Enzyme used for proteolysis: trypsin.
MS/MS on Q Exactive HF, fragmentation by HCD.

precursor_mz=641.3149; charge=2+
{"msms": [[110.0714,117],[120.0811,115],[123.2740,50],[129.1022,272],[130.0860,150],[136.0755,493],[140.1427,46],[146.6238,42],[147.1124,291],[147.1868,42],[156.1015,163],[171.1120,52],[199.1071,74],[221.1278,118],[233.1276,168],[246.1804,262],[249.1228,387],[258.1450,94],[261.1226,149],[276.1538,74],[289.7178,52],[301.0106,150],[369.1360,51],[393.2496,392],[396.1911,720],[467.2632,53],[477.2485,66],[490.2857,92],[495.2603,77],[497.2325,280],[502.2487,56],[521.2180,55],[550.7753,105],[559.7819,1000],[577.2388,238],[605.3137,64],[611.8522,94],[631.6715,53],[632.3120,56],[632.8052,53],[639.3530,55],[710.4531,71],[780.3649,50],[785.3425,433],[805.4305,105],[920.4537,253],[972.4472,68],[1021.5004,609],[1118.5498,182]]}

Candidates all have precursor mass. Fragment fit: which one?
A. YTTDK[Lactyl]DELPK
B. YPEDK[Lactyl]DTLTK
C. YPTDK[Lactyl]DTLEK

The answer is C. Matched fragment ions of the b and y series: 3 for A, 5 for B and 10 for C.

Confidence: 0.90
Peaks accounted for:
129.10: y1-H2O+
130.09: y1-NH3+
136.08: Imm-Y
147.11: y1+
171.11: internal PT-CO
199.11: internal PT
233.13: a2+
258.15: y2-H2O+
261.12: b2+
276.15: y2+
490.29: y4+
502.25: y8-H2O++
550.78: y9-H2O++
559.78: y9++
605.31: y5+
632.31: precursor-H2O++
632.81: precursor-NH3++
805.43: y6+
920.45: y7+
1021.50: y8+
1118.55: y9+